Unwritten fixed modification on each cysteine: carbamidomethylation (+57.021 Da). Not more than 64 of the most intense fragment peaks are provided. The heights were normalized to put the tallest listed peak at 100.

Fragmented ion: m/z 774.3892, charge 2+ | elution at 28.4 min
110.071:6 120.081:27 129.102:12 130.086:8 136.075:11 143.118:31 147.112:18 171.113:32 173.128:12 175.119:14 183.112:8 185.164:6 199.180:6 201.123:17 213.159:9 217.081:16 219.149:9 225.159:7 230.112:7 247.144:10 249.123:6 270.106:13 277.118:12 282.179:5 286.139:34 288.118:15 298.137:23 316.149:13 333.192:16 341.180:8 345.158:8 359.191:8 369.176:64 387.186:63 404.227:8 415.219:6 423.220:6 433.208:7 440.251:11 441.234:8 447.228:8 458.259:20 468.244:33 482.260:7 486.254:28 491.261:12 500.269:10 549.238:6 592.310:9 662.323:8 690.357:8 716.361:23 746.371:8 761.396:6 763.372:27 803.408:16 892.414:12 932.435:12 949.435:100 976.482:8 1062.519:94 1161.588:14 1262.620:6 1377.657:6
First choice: VADTVIGEGNTSAWK - secure
Elemental formula: C67H106N18O24
Precursor error: +0.7 ppm
Explained intensity: 73%
Backbone bonds with an ion: 12 of 14
Precursor neutral mass: 1546.764 Da
Termini: one end was not made by the enzyme
Assignments: 147.112 (y1) | 333.192 (y2) | 404.227 (y3) | 491.261 (y4) | 592.310 (y5) | 763.372 (y7) | 892.414 (y8) | 949.435 (y9) | 1062.519 (y10) | 1161.588 (y11) | 1377.657 (y13) | 171.113 (b2) | 286.139 (b3) | 387.186 (b4) | 486.254 (b5) | 129.102 (y1-H2O) | 130.086 (y1-NH3) | 369.176 (b4-H2O) | 468.244 (b5-H2O) | 143.118 (a2) | 359.191 (a4) | 458.259 (a5) | 173.128 (TV-CO internal) | 183.112 (TV-H2O internal) | 185.164 (VI-CO internal) | 201.123 (TV internal) | 213.159 (VI internal) | 217.081 (DT internal) | 270.106 (ADT-H2O internal) | 288.118 (ADT internal) | 298.137 (DTV-H2O internal) | 316.149 (DTV internal) | 345.158 (SAW internal)

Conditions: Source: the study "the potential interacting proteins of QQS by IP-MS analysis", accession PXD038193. Source species: Arabidopsis thaliana. Recorded for this sample: material: anthers; time: flower stage 12-15; genotype: QQS overexpression (35S:QQS-GFP); extract: anti-GFP immunoprecipitation. Digest: trypsin. Acquisition: HCD on LTQ.